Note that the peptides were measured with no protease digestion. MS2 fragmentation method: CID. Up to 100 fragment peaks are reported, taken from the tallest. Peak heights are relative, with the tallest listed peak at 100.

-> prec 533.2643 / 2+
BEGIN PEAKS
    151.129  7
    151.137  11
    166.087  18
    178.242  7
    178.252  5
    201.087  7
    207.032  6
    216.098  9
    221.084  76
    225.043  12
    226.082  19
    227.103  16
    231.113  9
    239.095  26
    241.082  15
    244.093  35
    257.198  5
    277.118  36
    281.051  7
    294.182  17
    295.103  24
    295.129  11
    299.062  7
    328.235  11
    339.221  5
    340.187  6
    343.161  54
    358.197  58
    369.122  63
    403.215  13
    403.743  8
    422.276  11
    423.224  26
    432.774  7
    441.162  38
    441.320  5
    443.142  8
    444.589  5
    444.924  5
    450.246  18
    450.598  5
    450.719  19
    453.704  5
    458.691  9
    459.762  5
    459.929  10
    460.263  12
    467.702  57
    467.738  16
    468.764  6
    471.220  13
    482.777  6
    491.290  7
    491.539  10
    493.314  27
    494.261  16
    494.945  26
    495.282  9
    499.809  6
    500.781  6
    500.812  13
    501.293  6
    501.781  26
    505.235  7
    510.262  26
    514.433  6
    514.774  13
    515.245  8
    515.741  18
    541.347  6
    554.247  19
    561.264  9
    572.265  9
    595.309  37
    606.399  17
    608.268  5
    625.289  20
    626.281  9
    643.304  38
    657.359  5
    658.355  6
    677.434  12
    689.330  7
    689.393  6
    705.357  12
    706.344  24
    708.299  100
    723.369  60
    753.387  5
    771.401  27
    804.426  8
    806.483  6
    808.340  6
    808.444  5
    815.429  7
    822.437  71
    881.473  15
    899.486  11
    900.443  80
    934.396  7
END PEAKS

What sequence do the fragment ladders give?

Precursor record: m/z 533.2643 | charge 2+ | neutral mass 1064.514 Da.

y series from the C-terminal end, starting value H2O + H+ (19.018):
y1 166.087: +147.069 = F
y2 295.129: +129.042 = E
y3 423.224: +128.095 = K
y4 494.261: +71.037 = A
y5 595.309: +101.048 = T
y6 723.369: +128.060 = Q
y7 822.437: +99.068 = V
From: last y ion; to: whole peptide (MH+); difference: 243.08 = a gap that could be D + Q, or E + N, or G + W

b ladder as read from the N-terminus, with a proton (1.007) as the base:
b2 244.093: +243.086 = a gap that could be D + Q, or E + N, or G + W
b3 343.161: +99.068 = V
b4 471.220: +128.059 = Q
b5 572.265: +101.045 = T
b6 643.304: +71.039 = A
b7 771.401: +128.097 = K
b8 900.443: +129.042 = E
MH+ - H2O - last b ion: 147.07 = F

Result: <gap 243.086>VQTAKEF, incomplete where a mass is shown.

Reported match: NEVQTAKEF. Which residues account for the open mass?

The gap of 243.086 is NE, calculated 243.086.
Total: 1064.514 Da calculated, 1064.514 Da from the precursor.

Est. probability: 99%
Fragment assignments: 166.087 (y1); 216.098 (a2); 226.082 (b2-H2O); 244.093 (b2); 277.118 (y2-H2O); 295.129 (y2); 343.161 (b3); 423.224 (y3); 471.220 (b4); 494.261 (y4); 572.265 (b5); 595.309 (y5); 625.289 (b6-H2O); 626.281 (b6-NH3); 643.304 (b6); 705.357 (y6-H2O); 706.344 (y6-NH3); 723.369 (y6); 753.387 (b7-H2O); 771.401 (b7); 804.426 (y7-H2O); 822.437 (y7); 900.443 (b8)